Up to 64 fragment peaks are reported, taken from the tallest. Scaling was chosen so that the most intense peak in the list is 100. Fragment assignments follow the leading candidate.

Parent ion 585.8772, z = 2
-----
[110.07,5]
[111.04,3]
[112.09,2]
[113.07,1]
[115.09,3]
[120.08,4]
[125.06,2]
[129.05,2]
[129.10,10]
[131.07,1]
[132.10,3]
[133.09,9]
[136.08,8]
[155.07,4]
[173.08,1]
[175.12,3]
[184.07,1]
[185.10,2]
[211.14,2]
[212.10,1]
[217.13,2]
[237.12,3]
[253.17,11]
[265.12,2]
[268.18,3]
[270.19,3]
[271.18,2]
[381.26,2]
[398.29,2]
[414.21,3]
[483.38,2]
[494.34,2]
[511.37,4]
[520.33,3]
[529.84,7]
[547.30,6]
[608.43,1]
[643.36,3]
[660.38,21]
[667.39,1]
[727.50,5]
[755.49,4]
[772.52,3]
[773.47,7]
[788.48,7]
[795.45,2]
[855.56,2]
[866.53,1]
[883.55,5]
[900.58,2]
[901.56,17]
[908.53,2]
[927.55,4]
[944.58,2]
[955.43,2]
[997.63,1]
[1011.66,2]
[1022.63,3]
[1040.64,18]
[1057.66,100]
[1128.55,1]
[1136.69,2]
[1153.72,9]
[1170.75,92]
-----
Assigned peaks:
* 132.10 = y1 +L
* 660.38 = y5
* 773.47 = y6 +L
* 901.56 = y7 +K
* 1057.66 = y8 +R
* 270.19 = b2 +IR
* 398.29 = b3 +K
* 511.37 = b4 +L
* 608.43 = b5 +P
* 755.49 = b6 +F
* 883.55 = b7 +Q
* 520.33 = b8^2 +R
* 271.18 = y2-17
* 643.36 = y5-17
* 1040.64 = y8-17
* 253.17 = b2-17
* 381.26 = b3-17
* 494.34 = b4-17
* 866.53 = b7-17
* 1022.63 = b8-17
* 483.38 = a4
* 727.50 = a6
* 855.56 = a7
* 1170.75 = parent
* 211.14 = internal LP
* 112.09 = immonium R-17
* 120.08 = immonium F
Interpretation: IRKLPFQRL - likely, 80% or LRKLPFQRL - long shot, 15%
Neutral mass: 1169.740 Da

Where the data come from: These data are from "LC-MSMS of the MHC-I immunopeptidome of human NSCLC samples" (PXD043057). Organism: Homo sapiens. Recorded for this sample: material: lung tumor tissue; clinical group: non-small cell lung carcinoma; extract: MHC class I immunoprecipitation (W6/32), eluted peptides. The peptides were not produced by a protease digestion step. These spectra were measured on orbitrap.